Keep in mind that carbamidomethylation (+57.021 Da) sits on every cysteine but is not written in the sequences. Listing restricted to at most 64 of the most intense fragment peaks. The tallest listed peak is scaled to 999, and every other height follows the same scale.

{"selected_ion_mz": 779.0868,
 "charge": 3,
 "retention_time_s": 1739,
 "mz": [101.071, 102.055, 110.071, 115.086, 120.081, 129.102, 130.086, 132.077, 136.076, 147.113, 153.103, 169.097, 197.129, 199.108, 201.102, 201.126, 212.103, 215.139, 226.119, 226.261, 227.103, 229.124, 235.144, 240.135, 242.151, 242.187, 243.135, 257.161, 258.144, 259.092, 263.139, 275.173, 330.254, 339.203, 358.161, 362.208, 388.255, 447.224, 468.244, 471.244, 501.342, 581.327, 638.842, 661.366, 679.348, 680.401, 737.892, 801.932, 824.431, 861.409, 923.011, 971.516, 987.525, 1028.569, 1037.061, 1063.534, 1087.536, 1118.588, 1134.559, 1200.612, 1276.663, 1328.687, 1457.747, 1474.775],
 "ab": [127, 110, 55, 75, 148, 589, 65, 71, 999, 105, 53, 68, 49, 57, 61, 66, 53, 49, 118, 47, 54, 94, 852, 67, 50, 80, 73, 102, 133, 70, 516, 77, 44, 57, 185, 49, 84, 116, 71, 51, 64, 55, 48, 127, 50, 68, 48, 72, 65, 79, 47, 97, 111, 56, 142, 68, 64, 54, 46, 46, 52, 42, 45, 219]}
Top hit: VYVEELKPTPEGDLEILLQK with a sodium ion in place of a proton (+21.982 Da); the site is not settled
Posterior probability: 0.90
Neutral mass: 2334.239 Da
Annotation:
  136.076 Imm-Y
  235.144 a2
  129.102 y1-H2O
  263.139 b2
  1474.775 y13
  358.161 int. VEE
  1037.061 y18 2+
  258.144 y2-NH3
  101.071 Imm-Q
  987.525 y17 2+
  102.055 Imm-E
  147.113 y1
  257.161 y2-H2O
  388.255 y3
  242.187 int. LK
  861.409 b15 2+
  275.173 y2
  243.135 int. EL
  801.932 y14 2+
  259.092 int. EE
  130.086 y1-NH3
  501.342 y4
  199.108 int. PT
  1118.588 y19 2+
  227.103 int. PE
  1276.663 y11
  471.244 int. VEEL
  242.151 int. LQ
  362.208 b3
  215.139 int. EL-CO
  638.842 y11 2+
  737.892 y13 2+
  923.011 y16 2+
  1457.747 y13-NH3

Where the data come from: Source species: Homo sapiens. Conditions of this sample: material: ancient tooth. Peptides were produced with trypsin as the protease. Instrument of acquisition: Orbitrap Exploris 480.